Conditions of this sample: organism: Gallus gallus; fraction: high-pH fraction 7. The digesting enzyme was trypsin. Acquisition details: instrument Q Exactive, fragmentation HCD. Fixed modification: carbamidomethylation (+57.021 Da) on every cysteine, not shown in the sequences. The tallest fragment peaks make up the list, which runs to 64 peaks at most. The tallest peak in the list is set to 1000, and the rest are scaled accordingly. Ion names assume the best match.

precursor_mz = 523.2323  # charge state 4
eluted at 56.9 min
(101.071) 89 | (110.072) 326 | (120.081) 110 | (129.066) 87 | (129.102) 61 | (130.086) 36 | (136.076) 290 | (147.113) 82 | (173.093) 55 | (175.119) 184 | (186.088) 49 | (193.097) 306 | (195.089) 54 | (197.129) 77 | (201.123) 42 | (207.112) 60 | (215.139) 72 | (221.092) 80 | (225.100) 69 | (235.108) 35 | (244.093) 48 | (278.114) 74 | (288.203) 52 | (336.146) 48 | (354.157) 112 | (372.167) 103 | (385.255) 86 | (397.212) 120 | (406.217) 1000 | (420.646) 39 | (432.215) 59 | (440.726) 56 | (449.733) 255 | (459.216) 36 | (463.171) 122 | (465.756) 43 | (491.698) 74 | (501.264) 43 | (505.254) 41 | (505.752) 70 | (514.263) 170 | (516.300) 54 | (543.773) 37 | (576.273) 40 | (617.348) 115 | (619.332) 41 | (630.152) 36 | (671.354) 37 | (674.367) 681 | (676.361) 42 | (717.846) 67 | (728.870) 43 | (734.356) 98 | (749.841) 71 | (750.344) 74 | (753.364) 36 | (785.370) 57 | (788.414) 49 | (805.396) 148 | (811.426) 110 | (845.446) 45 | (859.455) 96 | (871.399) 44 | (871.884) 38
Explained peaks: 175.119 (y1), 459.216 (y3), 749.841 (y14++), 785.370 (y15++), 871.399 (y17++), 221.092 (b2), 278.114 (b3), 717.846 (y14-CH4SO++), 753.364 (y15-CH4SO++), 193.097 (a2), 186.088 (int GAG), 244.093 (int AGD), 110.072 (imm H), 120.081 (imm F), 136.076 (imm Y), 750.344 (y14++ isotope)
Potential peptides:
1) GYGAGDAGSGFHGGGHFVHM[+15.9949]R 55%
2) none of these 45%
Neutral mass: 2088.900 Da